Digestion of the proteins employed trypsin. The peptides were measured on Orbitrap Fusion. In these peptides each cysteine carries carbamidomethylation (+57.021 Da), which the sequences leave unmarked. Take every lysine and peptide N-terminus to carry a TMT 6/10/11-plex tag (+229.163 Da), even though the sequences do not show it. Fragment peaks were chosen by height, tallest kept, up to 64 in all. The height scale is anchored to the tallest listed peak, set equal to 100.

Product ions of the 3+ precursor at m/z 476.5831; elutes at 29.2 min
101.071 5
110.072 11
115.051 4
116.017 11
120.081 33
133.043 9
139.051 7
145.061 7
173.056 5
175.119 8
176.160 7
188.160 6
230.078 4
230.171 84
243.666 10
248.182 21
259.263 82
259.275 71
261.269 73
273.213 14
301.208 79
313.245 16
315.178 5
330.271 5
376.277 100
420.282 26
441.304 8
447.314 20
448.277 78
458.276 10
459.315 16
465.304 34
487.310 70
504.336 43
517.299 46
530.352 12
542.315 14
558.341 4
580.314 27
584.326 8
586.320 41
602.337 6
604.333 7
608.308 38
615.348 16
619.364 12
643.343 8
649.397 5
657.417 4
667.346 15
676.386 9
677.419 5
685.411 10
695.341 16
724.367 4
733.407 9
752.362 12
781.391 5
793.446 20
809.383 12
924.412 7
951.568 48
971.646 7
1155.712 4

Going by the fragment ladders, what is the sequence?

The precursor at m/z 476.5831 with charge 3+ has a neutral mass of 1426.727 Da.

y series, reading in from the C-terminus, initial value water plus a proton (19.018):
y1 376.277: +357.259 = K(+229.16)
y2 504.336: +128.059 = Q
y3 619.364: +115.028 = D
y4 676.386: +57.022 = G
y5 733.407: +57.021 = G
How far from the last y ion to MH+? 694.33 = a gap (residues unknown)

Beginning at a proton (1.007), read the b ions from the N-terminus:
b1 301.208: +300.201 = A with the terminal +229.16
b2 448.277: +147.069 = F
b3 608.308: +160.031 = C(+57.02)
b4 695.341: +87.033 = S
b5 752.362: +57.021 = G
b6 809.383: +57.021 = G
b7 924.412: +115.029 = D
Last b -> MH+ - H2O (whole peptide): 485.31 = perhaps K(+229.16) + Q (order unknown)

The peptide matched here is AFCSGGDQK; its mass is calculated as 1426.728 Da.

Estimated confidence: almost certain, 99%
Peaks accounted for: 101.071 imm(Q), 115.051 int(GG), 120.081 imm(F), 133.043 imm(C(cam)), 145.061 int(SG), 173.056 int(GD), 230.078 int(GGD), 230.171 tag ion, 273.213 a(1), 301.208 b(1), 376.277 y(1), 420.282 a(2), 448.277 b(2), 487.310 y(2)-NH3, 504.336 y(2), 580.314 a(3), 602.337 y(3)-NH3, 608.308 b(3), 619.364 y(3), 667.346 a(4), 676.386 y(4), 695.341 b(4), 724.367 a(5), 733.407 y(5), 752.362 b(5), 781.391 a(6), 809.383 b(6), 924.412 b(7)